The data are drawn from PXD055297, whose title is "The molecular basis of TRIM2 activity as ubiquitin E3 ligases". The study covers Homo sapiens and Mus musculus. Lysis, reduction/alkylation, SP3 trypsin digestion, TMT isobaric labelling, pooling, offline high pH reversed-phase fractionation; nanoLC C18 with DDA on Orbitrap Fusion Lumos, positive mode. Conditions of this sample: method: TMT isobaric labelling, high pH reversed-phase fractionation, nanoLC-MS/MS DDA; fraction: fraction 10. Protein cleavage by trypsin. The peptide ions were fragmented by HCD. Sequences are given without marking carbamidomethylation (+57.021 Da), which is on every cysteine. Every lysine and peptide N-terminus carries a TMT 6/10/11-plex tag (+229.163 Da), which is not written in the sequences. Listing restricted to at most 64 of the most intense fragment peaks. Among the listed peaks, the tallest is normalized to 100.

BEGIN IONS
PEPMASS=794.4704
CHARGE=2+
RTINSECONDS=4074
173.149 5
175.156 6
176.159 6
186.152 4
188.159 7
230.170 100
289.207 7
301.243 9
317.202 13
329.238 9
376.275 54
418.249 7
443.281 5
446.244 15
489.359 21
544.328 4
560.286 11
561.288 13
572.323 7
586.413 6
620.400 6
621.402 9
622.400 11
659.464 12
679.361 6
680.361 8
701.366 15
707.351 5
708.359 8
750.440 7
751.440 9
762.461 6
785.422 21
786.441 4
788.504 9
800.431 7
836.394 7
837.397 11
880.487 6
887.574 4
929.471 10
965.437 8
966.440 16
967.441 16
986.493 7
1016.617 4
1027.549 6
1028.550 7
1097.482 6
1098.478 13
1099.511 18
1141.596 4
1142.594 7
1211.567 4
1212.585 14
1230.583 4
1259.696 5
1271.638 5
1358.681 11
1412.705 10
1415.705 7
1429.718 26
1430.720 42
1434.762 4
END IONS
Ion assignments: y1 376.275, y2 489.359, y4 659.464, y5 788.504, y6 887.574, y7 1016.617, y9 1259.696, b1 329.238, b2 443.281, b3 572.323, b4 701.366, b5 800.431, b6 929.471, b7 986.493, a1 301.243, a3 544.328, intact tag 230.170
Proposed sequence: VNEEVEGLIK (prob. 0.99)
Modified residues: only the fixed ones | Formula: C65[13C]8H124N14[15N]2O22 | Calculated monoisotopic mass: 1586.9285 Da | Precursor mass error: -1.4 ppm | Intensity explained: 39% | Bonds covered: 9 of 9 | Neutral mass: 1586.926 Da | Order taken from the database: none
Another precursor seems to contribute: SENFEEMLK (2+, m/z 792.92): b2 446.244, b3 560.286, y3 620.400, b4 707.351, b5 836.394, b6 965.437